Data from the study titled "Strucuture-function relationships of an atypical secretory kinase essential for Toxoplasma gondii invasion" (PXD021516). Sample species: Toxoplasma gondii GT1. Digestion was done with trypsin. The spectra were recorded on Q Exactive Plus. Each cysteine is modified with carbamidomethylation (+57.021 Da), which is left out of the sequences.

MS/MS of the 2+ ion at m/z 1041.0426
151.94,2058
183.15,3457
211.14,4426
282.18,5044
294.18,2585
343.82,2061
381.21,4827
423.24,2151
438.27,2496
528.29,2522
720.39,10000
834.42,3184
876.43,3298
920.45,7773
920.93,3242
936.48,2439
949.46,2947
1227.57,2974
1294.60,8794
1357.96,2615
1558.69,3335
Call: LKPLATYCSVNNPEISFK (0.90)
Modified residues: only the fixed ones; Monoisotopic mass: 2080.0663 Da; Precursor mass error: +2.1 ppm; Explained intensity: 65%; Cleavages seen: 7 of 17; Neutral mass: 2080.071 Da
Peak annotations:
151.94,2058 "?"
183.15,3457 "internal-PL-CO"
211.14,4426 "internal-PL"
282.18,5044 "internal-PLA"
294.18,2585 "y2"
343.82,2061 "?"
381.21,4827 "y3"
423.24,2151 "?"
438.27,2496 "?"
528.29,2522 "?"
720.39,10000 "y6"
834.42,3184 "y7"
876.43,3298 "?"
920.45,7773 "y16++"
920.93,3242 "?"
936.48,2439 "?"
949.46,2947 "?"
1227.57,2974 "?"
1294.60,8794 "y11"
1357.96,2615 "?"
1558.69,3335 "y13"